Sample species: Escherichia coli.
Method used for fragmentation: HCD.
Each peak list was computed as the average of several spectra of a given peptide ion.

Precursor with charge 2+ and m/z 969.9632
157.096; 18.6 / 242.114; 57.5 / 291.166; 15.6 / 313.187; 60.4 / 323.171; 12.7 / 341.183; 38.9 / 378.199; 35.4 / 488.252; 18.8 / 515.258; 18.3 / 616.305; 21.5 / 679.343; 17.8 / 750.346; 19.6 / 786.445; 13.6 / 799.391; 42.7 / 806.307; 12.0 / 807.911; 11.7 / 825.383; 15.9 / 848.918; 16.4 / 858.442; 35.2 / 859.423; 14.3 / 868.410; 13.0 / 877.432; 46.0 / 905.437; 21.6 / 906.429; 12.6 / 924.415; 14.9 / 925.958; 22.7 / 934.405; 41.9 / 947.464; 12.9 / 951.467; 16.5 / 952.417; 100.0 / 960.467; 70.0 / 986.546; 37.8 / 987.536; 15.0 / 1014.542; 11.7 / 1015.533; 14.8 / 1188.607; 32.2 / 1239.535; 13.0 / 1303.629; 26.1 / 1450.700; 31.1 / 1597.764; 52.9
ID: SPGVFFDSDKGK[Carboxymethyl]THSSGK
Reliability: near certain, 99%
Modified residues: carboxymethylation on K12
Matched intensity: 30%
Cleavages seen: 9 of 17
Order taken from the database: S1-G3, F6-D7, S8-K10, G11-K12, S16-K18
Matched peaks:
y3 291.166
y4 378.199
y5 515.258
y6 616.305
y8 859.423
b3 242.114
b4 341.183
b5 488.252
b7 750.346
b4-H2O 323.171
a2 157.096
a4 313.187